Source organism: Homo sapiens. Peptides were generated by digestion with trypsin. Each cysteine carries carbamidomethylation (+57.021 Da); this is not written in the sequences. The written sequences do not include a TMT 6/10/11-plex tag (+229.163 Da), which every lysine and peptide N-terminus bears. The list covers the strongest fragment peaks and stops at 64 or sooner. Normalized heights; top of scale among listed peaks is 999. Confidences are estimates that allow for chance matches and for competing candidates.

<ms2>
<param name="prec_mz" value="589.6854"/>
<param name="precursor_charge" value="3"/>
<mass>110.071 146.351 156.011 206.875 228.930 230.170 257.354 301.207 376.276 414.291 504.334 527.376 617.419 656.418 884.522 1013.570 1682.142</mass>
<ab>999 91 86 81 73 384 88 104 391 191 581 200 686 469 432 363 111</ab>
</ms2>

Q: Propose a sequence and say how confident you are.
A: AILELDEHLQK (near certain)

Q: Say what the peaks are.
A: 110.07 (Imm-H), 230.17 (intact tag), 301.21 (b1), 376.28 (y1), 414.29 (b2), 504.33 (y2), 527.38 (b3), 617.42 (y3), 656.42 (b4), 884.52 (b6), 1013.57 (b7)

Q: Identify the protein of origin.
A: Serine/threonine-protein phosphatase 4 catalytic subunit (PPP4C, P60510), residues 271 to 281.

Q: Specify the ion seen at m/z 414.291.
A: m/z 414.291 = b2; the first 2 residues (AI), charge 1+.

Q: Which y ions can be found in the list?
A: y1, y2 and y3.

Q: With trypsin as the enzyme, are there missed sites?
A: No, none.